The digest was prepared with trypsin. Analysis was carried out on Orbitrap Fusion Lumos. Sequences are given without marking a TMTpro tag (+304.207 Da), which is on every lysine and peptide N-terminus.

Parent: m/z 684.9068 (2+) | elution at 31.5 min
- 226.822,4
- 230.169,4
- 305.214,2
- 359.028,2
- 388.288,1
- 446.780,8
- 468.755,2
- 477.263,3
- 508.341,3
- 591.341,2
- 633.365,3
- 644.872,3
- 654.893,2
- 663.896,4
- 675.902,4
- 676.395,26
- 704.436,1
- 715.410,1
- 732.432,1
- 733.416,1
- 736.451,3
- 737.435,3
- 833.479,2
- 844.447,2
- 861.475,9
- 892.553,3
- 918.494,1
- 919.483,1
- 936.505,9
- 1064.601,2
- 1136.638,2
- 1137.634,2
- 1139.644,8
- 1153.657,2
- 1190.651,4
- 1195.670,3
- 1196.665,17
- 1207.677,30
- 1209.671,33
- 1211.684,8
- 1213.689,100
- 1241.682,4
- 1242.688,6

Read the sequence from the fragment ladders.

Precursor neutral mass is 1367.799 Da (m/z 684.9068, charge state 2+).

Series: y; read from: C-terminus; start: water plus a proton (19.018):
y2 508.341: +489.323 = tentatively G + K(+304.21), order unknown
y4 736.451: +228.110 = tentatively D + L/I, or E + V, or M + P, order unknown
y5 892.553: +156.102 = R
Step from the last y ion to MH+: 476.25 = tentatively D + G, after taking off the terminal +304.21, order unknown

b fragments, read from the N-terminus, starting with one proton (1.007):
b2 477.263: +476.256 = tentatively D + G, after taking off the terminal +304.21, order unknown
b3 633.365: +156.102 = R
b4 732.432: +99.067 = V
b5 861.475: +129.043 = E
b6 918.494: +57.019 = G
Final b -> MH+ less water: 432.30 = K(+304.21)

Result: (476.256 Da)RVEGK, incomplete where a mass is shown.

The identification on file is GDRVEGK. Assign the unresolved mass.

The gap of 476.256 is (tmtpro)-GD, calculated 476.256.
Total: 1367.802 Da calculated, 1367.799 Da from the precursor.

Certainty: almost certain
Matched peaks:
508.341,y2+
736.451,y4+
892.553,y5+
446.780,y5++
477.263,b2+
633.365,b3+
732.432,b4+
861.475,b5+
918.494,b6+
715.410,b4-NH3+
844.447,b5-NH3+
704.436,a4+
833.479,a5+
675.902,precursor-H2O++
676.395,precursor-NH3++
305.214,tag ion